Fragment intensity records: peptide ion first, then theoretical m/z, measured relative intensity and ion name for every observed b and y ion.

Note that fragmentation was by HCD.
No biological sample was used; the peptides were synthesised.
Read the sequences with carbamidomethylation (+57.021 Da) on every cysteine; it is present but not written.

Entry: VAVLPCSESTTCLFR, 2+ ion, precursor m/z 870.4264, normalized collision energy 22
171.113 4 b2
175.119 3 y1
270.181 51 b3
322.187 2 y2
383.265 37 b4
595.302 2 y4
679.297 100 y11²⁺
696.350 2 y5
735.839 33 y12²⁺
785.374 7 y13²⁺
797.397 2 y6
856.423 3 b8
884.429 5 y7
1013.472 2 y8
1100.504 4 y9
1260.535 3 y10
1357.588 91 y11
1470.672 5 y12

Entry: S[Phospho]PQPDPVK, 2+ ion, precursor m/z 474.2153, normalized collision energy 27
147.113 20 y1
246.181 2 y2
265.058 3 b2
342.190 1 y6²⁺
343.234 68 y3
390.716 40 y7²⁺
393.117 9 b3
458.261 4 y4
555.314 100 y5
683.372 7 y6
780.425 6 y7

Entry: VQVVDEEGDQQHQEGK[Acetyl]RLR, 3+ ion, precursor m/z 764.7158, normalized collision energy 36
175.119 17 y1
228.134 100 b2
327.203 17 b3
533.299 5 y8²⁺
661.358 83 y10²⁺
671.431 6 y5
747.382 27 y12²⁺
811.903 27 y13²⁺
876.425 38 y14²⁺
933.938 41 y15²⁺
983.472 55 y16²⁺
1033.006 62 y17²⁺

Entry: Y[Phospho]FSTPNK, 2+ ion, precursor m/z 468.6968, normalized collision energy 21
147.113 4 y1
261.156 3 y2
347.182 1 y6²⁺
358.208 41 y3
391.105 38 b2
459.256 15 y4
478.137 8 b3
546.288 100 y5
579.185 3 b4
693.357 10 y6

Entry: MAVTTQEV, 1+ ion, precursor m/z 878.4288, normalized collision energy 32
118.086 19 y1
203.085 100 b2
247.129 10 y2
302.153 76 b3
375.187 34 y3
403.201 43 b4
476.235 20 y4
504.249 17 b5
577.283 8 y5
632.307 12 b6
761.350 13 b7

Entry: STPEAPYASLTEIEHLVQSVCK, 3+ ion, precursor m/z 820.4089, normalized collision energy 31
136.075 6 imm(Y)
147.113 5 y1
189.087 15 b2
307.143 41 y2
406.212 6 y3
415.182 4 b4
485.761 7 y8²⁺
493.244 16 y4
550.282 2 y9²⁺
606.824 3 y10²⁺
621.302 16 y5
671.345 2 y11²⁺
720.371 21 y6
721.869 7 y12²⁺
778.411 3 y13²⁺
821.927 13 y14²⁺
833.455 15 y7
857.446 21 y15²⁺
938.977 16 y16²⁺
970.514 20 y8
987.504 100 y17²⁺
1023.022 41 y18²⁺
1087.544 8 y19²⁺
1099.556 17 y9
1136.070 14 y20²⁺
1212.641 12 y10
1341.683 8 y11
1442.731 17 y12
1555.815 3 y13
1642.847 7 y14
1713.884 3 y15

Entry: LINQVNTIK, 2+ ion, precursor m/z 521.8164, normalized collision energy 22
147.113 5 y1
227.175 49 b2
260.197 2 y2
341.218 7 b3
361.245 3 y3
408.732 25 y7²⁺
465.274 10 y8²⁺
469.277 5 b4
475.287 10 y4
568.345 3 b5
574.356 13 y5
702.414 10 y6
816.457 100 y7
929.541 4 y8

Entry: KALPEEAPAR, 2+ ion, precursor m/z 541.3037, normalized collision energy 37
175.119 5 y1
200.139 5 b2
313.223 14 b3
343.209 5 y3
385.196 18 y7²⁺
414.246 16 y4
441.738 3 y8²⁺
543.289 13 y5
672.331 9 y6
769.384 100 y7
882.468 15 y8
953.505 18 y9

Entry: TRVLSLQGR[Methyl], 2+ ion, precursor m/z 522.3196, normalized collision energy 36
189.135 34 y1
246.156 10 y2
258.156 26 b2
357.224 6 b3
374.215 13 y3
470.309 12 b4
471.796 22 y8²⁺
487.299 20 y4
557.341 18 b5
574.331 77 y5
670.425 29 b6
687.415 83 y6
786.483 100 y7
798.483 25 b7
855.505 25 b8

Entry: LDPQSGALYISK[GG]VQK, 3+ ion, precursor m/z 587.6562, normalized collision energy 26
147.113 7 y1
229.118 26 b2
275.171 3 y2
352.208 4 y5²⁺
374.240 5 y3
408.751 9 y6²⁺
490.282 5 y7²⁺
546.824 1 y8²⁺
610.854 1 y10²⁺
616.378 6 y4
654.370 6 y11²⁺
669.320 5 b7
694.364 2 b12²⁺
703.410 38 y5
766.925 100 y13²⁺
782.404 6 b8
816.494 17 y6
824.439 11 y14²⁺
945.468 4 b9
979.557 7 y7
1092.641 2 y8
1220.700 1 y10
1307.732 4 y11

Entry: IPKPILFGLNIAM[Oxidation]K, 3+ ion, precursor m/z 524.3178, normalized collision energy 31
147.113 32 y1
211.144 35 b2
294.148 33 y2
365.185 51 y3
455.247 14 y8²⁺
478.269 18 y4
549.376 49 b5
592.312 100 y5
616.857 40 y11²⁺
662.460 75 b6
680.905 14 y12²⁺
705.396 39 y6
729.431 40 y13²⁺
762.418 91 y7
809.528 11 b7
866.550 49 b8
909.486 49 y8
1093.677 12 b10
1232.707 49 y11

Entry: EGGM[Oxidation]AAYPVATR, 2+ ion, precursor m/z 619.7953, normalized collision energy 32
175.119 5 y1
244.093 6 b3
276.167 4 y2
347.204 10 y3
391.128 4 b4
446.272 3 y4
462.165 3 b5
533.202 4 b6
543.325 100 y5
696.266 1 b7
706.388 68 y6
777.425 52 y7
848.462 45 y8